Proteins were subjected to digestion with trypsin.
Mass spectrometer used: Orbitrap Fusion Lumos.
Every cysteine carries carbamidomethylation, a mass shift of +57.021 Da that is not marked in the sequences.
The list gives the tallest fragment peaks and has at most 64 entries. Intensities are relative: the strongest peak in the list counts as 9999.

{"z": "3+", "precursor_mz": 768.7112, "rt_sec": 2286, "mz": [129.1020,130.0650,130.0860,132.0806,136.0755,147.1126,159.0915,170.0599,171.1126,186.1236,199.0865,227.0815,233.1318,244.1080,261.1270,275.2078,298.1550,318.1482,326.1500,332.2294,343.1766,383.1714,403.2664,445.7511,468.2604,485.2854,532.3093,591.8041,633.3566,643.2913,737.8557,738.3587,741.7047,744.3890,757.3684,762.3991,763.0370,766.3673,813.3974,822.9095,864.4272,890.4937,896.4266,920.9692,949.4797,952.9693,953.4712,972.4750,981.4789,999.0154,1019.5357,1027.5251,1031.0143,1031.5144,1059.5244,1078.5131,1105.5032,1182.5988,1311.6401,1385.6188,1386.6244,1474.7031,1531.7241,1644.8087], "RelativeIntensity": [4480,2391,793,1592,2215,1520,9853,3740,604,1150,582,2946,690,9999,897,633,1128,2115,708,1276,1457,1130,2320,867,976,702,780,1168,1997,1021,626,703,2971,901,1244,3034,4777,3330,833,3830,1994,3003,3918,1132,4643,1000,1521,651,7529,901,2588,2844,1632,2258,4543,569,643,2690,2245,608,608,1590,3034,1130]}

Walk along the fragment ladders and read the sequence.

A neutral mass of 2303.112 Da follows from the precursor at m/z 768.7112 with charge 3+.

The y series is read from the C-terminus and starts from water plus a proton (19.018):
y1 147.1126: +128.0948 = K
y2 275.2078: +128.0952 = K
y3 332.2294: +57.0216 = G
y4 403.2664: +71.0370 = A
y5 532.3093: +129.0429 = E
y6 633.3566: +101.0473 = T
y7 762.3991: +129.0425 = E
y8 890.4937: +128.0946 = K
y9 1019.5357: +129.0420 = E
y10 1182.5988: +163.0631 = Y
y11 1311.6401: +129.0413 = E
y12 1474.7031: +163.0630 = Y
y13 1531.7241: +57.0210 = G
y14 1644.8087: +113.0846 = L/I
Spacing between the final y ion and MH+: 659.31 = unidentified residues

The b series goes from the N-terminus, and its starting value is a proton (1.007):
b2 244.1080: +243.1007 = a gap consistent with D + Q, or E + N, or G + W
b3 343.1766: +99.0686 = V

From b 343.1766, y 1644.8087 and the neutral mass: 317.14 = unidentified residues

Together the steps give [243.1007 Da]V[317.14 Da]LGYEYEKETEAGKK, with each open stretch written as its mass. I and L are not distinguished.

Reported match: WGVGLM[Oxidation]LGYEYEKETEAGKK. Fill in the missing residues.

243.1007 = WG (calculated 243.101)
317.14 = GLM[Oxidation] (calculated 317.141)
Its calculated mass is 2303.114 Da, and the precursor gives 2303.112.

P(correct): 99%
Explained peaks: 129.1020 is y1-H2O | 130.0860 is y1-NH3 | 136.0755 is imm. Y | 147.1126 is y1 | 159.0915 is imm. W | 171.1126 is int GL | 186.1236 is int GK | 233.1318 is int LM[Oxidation]-CO | 244.1080 is b2 | 261.1270 is int LM[Oxidation] | 275.2078 is y2 | 318.1482 is int GLM[Oxidation] | 332.2294 is y3 | 343.1766 is b3 | 403.2664 is y4 | 445.7511 is y8^2+ | 532.3093 is y5 | 591.8041 is y10^2+ | 633.3566 is y6 | 737.8557 is y12^2+ | 738.3587 is y12^2+ isotope | 744.3890 is y7-H2O | 757.3684 is y13-H2O^2+ | 762.3991 is y7 | 763.0370 is parent-NH3^3+ | 766.3673 is y13^2+ | 822.9095 is y14^2+ | 864.4272 is y15-CH4SO^2+ | 890.4937 is y8 | 896.4266 is y15^2+ | 920.9692 is y16-CH4SO^2+ | 949.4797 is y17-CH4SO^2+ | 952.9693 is y16^2+ | 953.4712 is y16^2+ isotope | 972.4750 is y17-H2O^2+ | 981.4789 is y17^2+ | 999.0154 is y18-CH4SO^2+ | 1019.5357 is y9 | 1027.5251 is y19-CH4SO^2+ | 1031.0143 is y18^2+ | 1031.5144 is y18^2+ isotope | 1059.5244 is y19^2+ | 1182.5988 is y10 | 1311.6401 is y11 | 1474.7031 is y12 | 1531.7241 is y13 | 1644.8087 is y14